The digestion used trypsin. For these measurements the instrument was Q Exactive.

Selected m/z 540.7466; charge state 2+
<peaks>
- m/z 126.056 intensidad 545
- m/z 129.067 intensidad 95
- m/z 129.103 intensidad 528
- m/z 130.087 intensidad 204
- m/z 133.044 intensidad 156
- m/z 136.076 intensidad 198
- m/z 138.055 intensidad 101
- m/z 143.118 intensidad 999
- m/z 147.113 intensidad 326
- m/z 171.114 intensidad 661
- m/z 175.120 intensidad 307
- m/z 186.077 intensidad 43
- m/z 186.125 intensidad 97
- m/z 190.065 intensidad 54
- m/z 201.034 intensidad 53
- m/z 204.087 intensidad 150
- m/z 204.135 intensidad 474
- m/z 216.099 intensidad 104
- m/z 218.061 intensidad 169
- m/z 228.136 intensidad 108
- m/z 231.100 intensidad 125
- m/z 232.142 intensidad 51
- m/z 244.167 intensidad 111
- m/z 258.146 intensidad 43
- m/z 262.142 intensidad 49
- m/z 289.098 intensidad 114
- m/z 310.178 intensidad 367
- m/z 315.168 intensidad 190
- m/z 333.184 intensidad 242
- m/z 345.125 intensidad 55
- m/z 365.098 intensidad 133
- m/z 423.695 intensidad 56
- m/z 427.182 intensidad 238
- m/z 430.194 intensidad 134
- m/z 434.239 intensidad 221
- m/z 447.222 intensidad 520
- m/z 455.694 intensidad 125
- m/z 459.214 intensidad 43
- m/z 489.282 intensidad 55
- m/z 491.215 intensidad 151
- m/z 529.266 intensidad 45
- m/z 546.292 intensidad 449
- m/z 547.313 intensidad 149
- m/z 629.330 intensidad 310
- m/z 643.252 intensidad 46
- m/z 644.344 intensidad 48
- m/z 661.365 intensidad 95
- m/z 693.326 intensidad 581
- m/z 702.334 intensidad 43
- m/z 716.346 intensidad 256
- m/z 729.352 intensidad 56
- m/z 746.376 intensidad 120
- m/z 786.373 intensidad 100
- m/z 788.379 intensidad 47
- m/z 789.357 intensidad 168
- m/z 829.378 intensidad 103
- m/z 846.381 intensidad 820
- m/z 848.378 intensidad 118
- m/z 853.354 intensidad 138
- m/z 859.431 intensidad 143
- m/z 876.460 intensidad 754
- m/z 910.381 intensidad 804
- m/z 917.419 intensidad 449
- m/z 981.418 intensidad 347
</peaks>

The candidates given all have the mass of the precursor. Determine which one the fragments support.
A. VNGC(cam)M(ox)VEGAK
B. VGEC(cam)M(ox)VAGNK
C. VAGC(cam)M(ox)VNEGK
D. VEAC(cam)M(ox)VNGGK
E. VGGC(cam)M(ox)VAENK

Answer C: VAGC(cam)M(ox)VNEGK. The b and y ion matches total 3 for A, 3 for B, 13 for C, 4 for D and 3 for E.

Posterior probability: 0.99
Annotated peaks: int. AG = 129.067, y1-H2O = 129.103, y1-NH3 = 130.087, imm. C(cam) = 133.044, a2 = 143.118, y1 = 147.113, b2 = 171.114, y2-H2O = 186.125, int. GC(cam)-CO = 190.065, y2 = 204.135, int. GC(cam) = 218.061, b3 = 228.136, int. AGC(cam) = 289.098, y3-H2O = 315.168, int. GC(cam)M(ox) = 365.098, y8-CH4SO^2 = 423.695, y7^2 = 427.182, y4-NH3 = 430.194, y4 = 447.222, y8^2 = 455.694, y9-CH4SO^2 = 459.214, y9^2 = 491.215, y5-NH3 = 529.266, y5 = 546.292, y6-CH4SO = 629.330, y6 = 693.326, y7-CH4SO = 789.357, y8-CH4SO = 846.381, y7 = 853.354, y8 = 910.381, y9-CH4SO = 917.419, y9 = 981.418